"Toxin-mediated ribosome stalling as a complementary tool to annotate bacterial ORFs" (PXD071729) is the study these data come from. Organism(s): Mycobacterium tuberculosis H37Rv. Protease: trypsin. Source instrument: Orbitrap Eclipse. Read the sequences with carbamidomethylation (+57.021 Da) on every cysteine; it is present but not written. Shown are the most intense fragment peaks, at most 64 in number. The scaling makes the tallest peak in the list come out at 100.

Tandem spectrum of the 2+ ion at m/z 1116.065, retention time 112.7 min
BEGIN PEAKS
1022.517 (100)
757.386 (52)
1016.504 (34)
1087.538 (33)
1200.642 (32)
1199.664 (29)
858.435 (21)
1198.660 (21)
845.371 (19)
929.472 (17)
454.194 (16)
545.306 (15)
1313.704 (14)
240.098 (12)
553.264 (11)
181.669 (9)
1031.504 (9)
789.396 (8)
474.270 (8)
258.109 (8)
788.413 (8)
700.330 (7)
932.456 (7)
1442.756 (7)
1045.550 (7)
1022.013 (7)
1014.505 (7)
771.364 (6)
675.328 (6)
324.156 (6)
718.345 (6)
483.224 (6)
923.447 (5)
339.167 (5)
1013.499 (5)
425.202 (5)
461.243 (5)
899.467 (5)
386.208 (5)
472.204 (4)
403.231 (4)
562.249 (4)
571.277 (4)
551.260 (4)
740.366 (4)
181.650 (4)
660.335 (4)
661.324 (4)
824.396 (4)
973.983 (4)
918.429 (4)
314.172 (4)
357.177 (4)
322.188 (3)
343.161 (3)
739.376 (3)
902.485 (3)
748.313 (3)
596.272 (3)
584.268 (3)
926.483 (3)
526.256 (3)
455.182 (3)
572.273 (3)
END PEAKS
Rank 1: EQVDVFAELLASATPDAAQQK
Chance of being right: 0.99
Bonds covered: 17 of 20
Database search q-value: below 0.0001
Protein: Probable acyl-CoA dehydrogenase FadE4 (fadE4, P96414)
Protein positions: 448-468
Observed mass: 2230.115 Da
Peak assignments: b2-H2O 240.098 | b2 258.109 | internal VDV 314.172 | b3-H2O 339.167 | internal QVD 343.161 | b3 357.177 | y3-NH3 386.208 | y3 403.231 | b4-H2O 454.194 | b4-NH3 455.182 | internal VDVF 461.243 | b4 472.204 | y4 474.270 | internal PDAAQ 483.224 | y5 545.306 | b5-H2O 553.264 | b5 571.277 | y6 660.335 | b6-H2O 700.330 | b6 718.345 | y7-H2O 739.376 | y7-NH3 740.366 | y7 757.386 | b7-H2O 771.364 | y8 858.435 | b8 918.429 | y9 929.472 | b9-H2O 1013.499 | y10 1016.504 | b9 1031.504 | y11 1087.538 | y13 1313.704 | y14 1442.756